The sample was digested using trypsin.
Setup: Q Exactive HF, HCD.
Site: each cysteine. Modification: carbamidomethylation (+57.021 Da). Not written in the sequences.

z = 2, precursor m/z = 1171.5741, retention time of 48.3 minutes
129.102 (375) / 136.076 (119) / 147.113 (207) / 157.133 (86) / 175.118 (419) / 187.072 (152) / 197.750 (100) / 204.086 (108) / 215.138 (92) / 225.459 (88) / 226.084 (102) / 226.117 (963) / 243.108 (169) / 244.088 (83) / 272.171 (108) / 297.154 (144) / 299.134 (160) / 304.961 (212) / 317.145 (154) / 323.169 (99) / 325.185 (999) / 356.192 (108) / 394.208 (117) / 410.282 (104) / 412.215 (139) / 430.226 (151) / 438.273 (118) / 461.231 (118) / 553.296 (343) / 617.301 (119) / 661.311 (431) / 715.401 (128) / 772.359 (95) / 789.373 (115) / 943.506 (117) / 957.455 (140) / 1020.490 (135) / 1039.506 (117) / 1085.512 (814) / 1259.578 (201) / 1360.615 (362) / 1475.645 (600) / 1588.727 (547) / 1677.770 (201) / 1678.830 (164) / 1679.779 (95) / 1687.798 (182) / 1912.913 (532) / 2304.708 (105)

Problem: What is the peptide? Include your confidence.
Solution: LGSTAPQVLN[Deamidated]TSSPAQQAENEAK
Reliability: 99%

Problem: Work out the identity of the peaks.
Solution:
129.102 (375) y(1)-H2O / 136.076 (119) ? / 147.113 (207) y(1) / 157.133 (86) ? / 175.118 (419) ? / 187.072 (152) ? / 197.750 (100) ? / 204.086 (108) ? / 215.138 (92) ? / 225.459 (88) ? / 226.084 (102) ? / 226.117 (963) ? / 243.108 (169) ? / 244.088 (83) ? / 272.171 (108) ? / 297.154 (144) int(APQ) / 299.134 (160) ? / 304.961 (212) ? / 317.145 (154) int(GSTA) / 323.169 (99) ? / 325.185 (999) int(PQV) / 356.192 (108) ? / 394.208 (117) ? / 410.282 (104) ? / 412.215 (139) b(5)-H2O / 430.226 (151) b(5) / 438.273 (118) ? / 461.231 (118) y(4) / 553.296 (343) int(PQVLN[Deamidated]) / 617.301 (119) ? / 661.311 (431) y(6) / 715.401 (128) ? / 772.359 (95) ? / 789.373 (115) y(7) / 943.506 (117) ? / 957.455 (140) ? / 1020.490 (135) ? / 1039.506 (117) ? / 1085.512 (814) y(10) / 1259.578 (201) y(12) / 1360.615 (362) y(13) / 1475.645 (600) y(14) / 1588.727 (547) y(15) / 1677.770 (201) ? / 1678.830 (164) ? / 1679.779 (95) ? / 1687.798 (182) y(16) / 1912.913 (532) y(18) / 2304.708 (105) ?

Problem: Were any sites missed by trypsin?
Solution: No, none.

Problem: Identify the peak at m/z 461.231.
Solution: Peak m/z 461.231 -> y(4): the last 4 residues (NEAK), charge 1+.

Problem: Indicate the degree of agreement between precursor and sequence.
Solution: Theoretical m/z 1171.5772; mass error -2.6 ppm.

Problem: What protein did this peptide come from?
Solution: NSFL1 cofactor p47 (Nsfl1c, Q9CZ44), residues 260 to 282.